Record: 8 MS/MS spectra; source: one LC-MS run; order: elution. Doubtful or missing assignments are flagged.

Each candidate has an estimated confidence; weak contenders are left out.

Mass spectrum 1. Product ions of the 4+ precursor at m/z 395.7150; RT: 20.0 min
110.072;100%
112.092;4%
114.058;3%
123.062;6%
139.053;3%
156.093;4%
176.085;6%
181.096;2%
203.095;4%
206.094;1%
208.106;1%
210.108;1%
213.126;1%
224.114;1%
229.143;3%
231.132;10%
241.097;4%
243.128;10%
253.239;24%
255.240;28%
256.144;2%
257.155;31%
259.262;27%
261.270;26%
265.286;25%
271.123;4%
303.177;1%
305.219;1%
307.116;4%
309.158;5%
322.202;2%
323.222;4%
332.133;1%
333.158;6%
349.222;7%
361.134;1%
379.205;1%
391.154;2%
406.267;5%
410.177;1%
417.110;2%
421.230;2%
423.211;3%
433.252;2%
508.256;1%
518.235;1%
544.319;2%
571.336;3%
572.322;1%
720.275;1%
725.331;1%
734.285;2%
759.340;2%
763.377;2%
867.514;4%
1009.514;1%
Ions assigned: none made
Candidates, best first: no peptide assigned
Measured neutral mass: 1578.831 Da

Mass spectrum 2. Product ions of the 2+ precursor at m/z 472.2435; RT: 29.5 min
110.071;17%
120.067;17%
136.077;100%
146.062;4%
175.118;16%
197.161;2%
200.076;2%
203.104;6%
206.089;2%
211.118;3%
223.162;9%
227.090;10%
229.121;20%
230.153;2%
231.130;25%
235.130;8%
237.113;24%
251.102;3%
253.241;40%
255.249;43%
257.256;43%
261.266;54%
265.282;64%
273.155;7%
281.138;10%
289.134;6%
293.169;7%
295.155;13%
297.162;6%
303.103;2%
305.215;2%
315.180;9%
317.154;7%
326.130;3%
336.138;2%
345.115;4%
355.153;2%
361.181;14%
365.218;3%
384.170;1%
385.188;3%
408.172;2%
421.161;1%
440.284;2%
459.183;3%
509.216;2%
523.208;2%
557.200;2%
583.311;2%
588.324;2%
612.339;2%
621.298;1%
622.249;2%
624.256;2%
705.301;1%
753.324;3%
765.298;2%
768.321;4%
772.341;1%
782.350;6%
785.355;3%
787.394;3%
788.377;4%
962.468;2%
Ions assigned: none made
Candidates, best first: no peptide assigned
Measured neutral mass: 942.472 Da

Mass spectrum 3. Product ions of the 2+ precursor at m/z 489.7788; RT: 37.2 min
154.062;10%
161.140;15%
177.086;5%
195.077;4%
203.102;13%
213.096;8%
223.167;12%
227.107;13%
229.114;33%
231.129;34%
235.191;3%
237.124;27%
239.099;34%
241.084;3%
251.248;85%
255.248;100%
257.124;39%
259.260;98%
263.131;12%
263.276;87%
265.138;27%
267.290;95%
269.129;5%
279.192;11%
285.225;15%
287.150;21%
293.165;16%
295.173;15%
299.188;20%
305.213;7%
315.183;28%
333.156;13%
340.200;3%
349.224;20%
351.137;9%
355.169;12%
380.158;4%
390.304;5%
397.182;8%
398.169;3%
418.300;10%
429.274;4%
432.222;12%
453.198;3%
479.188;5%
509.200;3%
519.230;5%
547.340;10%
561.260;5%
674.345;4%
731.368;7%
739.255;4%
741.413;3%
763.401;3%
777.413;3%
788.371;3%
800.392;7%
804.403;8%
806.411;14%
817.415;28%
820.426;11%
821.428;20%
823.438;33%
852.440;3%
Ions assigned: none made
Candidates, best first: no peptide assigned
Measured neutral mass: 977.543 Da

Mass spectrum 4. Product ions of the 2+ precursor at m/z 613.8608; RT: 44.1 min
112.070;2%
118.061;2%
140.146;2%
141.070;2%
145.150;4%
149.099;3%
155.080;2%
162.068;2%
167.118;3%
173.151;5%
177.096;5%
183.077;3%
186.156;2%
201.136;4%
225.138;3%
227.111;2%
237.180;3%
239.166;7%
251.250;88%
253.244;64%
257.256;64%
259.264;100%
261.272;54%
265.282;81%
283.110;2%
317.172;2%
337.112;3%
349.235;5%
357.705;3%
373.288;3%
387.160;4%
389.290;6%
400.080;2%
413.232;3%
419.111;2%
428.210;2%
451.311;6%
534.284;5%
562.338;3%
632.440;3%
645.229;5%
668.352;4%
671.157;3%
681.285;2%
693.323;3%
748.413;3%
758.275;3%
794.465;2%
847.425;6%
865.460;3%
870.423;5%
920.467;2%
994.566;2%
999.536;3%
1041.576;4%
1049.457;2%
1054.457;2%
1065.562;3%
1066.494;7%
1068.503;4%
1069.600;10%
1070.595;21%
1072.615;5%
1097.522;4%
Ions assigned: none made
Candidates, best first: not identified
Measured neutral mass: 1225.707 Da

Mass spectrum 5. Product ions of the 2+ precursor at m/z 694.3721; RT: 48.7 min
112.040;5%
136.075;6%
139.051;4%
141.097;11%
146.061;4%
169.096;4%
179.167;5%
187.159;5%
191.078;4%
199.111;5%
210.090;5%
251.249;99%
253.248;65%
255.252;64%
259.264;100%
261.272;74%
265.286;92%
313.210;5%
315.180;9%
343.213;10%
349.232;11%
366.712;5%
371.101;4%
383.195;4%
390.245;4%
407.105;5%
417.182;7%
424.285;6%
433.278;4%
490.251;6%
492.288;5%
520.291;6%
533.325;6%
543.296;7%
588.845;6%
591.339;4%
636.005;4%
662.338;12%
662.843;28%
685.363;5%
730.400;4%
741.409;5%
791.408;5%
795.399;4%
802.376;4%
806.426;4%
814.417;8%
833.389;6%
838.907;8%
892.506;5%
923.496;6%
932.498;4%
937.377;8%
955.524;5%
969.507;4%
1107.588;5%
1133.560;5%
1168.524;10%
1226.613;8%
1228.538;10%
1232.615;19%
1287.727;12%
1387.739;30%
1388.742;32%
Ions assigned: none made
Candidates, best first: unknown
Measured neutral mass: 1386.730 Da

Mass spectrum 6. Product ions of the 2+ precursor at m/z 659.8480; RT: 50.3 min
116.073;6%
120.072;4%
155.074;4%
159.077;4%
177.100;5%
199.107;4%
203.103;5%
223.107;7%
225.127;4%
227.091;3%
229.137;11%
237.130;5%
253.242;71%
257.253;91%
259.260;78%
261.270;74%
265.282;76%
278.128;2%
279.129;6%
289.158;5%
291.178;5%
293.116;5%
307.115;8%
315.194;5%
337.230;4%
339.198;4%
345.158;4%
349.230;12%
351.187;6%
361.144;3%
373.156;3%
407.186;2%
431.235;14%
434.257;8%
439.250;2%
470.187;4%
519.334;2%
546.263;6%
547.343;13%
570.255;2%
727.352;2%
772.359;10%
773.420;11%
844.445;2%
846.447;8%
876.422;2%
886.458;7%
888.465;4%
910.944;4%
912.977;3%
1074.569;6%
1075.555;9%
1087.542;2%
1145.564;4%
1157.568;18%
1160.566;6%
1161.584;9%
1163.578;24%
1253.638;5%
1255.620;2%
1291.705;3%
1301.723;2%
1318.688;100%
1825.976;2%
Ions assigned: 431.235 (y3 +QQR) | 546.263 (y4 +D) | 772.359 (y6 +PE) | 434.257 (b1 +[TMTpro]-E) | 547.343 (b2 +L) | 888.465 (b5 +PED) | 1318.688 (prec)
Candidates, best first:
- [TMTpro]-ELPEDQQR (0.50)
Measured neutral mass: 1317.681 Da

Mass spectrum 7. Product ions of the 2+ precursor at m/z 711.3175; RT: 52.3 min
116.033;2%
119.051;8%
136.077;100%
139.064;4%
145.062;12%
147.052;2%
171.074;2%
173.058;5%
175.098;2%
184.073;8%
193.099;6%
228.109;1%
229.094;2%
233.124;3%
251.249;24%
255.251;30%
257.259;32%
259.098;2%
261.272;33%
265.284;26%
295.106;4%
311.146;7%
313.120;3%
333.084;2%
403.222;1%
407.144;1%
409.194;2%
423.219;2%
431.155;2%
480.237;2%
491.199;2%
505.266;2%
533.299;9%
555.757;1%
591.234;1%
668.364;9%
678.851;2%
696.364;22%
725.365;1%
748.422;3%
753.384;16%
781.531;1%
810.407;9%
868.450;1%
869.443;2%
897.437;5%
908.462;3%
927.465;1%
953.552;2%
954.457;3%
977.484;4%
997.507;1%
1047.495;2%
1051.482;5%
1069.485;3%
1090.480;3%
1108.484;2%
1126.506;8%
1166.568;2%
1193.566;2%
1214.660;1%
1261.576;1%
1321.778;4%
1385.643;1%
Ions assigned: none made
Candidates, best first: unidentified
Measured neutral mass: 1420.620 Da

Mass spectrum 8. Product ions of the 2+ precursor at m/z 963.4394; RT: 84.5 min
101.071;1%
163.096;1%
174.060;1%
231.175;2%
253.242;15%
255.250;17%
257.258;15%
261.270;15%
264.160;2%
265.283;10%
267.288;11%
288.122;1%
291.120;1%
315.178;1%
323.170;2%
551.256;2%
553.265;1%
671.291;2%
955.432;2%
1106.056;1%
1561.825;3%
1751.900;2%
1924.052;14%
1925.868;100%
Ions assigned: 671.291 (y5) | 174.060 (b1 +[Acetyl]-M) | 1925.868 (prec) | 101.071 (imm. Q)
Candidates, best first:
- [Acetyl]-MQEYNK[TMTpro]DDMSYR (0.60)
Measured neutral mass: 1924.864 Da

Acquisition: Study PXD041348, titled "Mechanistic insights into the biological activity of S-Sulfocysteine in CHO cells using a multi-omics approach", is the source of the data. The sample under study is from Cricetulus griseus. Experimental condition: run type: fraction series; strain: CHO-K1 GS; material: cells; extract: tryptic peptides, high pH reversed-phase fraction; fraction: fraction 1. Proteolytic enzyme: trypsin. Instrument used: timsTOF Pro.